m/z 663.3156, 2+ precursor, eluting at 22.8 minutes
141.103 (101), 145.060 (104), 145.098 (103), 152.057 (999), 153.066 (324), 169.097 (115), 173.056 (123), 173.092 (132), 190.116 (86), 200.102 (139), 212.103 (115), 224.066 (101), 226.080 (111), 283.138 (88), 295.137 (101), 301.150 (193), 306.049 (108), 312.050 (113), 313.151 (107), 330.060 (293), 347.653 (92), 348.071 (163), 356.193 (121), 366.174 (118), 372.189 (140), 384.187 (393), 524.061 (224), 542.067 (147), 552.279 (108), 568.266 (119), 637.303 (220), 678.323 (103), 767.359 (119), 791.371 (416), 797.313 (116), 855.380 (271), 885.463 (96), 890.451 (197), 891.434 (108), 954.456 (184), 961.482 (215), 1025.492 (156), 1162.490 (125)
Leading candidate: TAQAVAM(ox)GQYNR, probability 90%
Mods: oxidation on M7; Molecular formula: C54H88N18O19S; Monoisotopic mass: 1324.6194 Da; Cleavages seen: 5 of 11; Organism: Cupriavidus metallidurans; Precursor neutral mass: 1324.617 Da
Identified fragments: [(855.380, "y7"), (637.303, "y5"), (961.482, "y9-CH4SO"), (890.451, "y8-CH4SO"), (301.150, "b3"), (954.456, "y8"), (1025.492, "y9"), (372.189, "b4"), (173.092, "b2"), (145.098, "a2"), (283.138, "b3-H2O")]

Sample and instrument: Organism of origin: Cupriavidus metallidurans CH34. Protein digestion was performed with trypsin. Data were collected with HCD fragmentation on Orbitrap Exploris 480.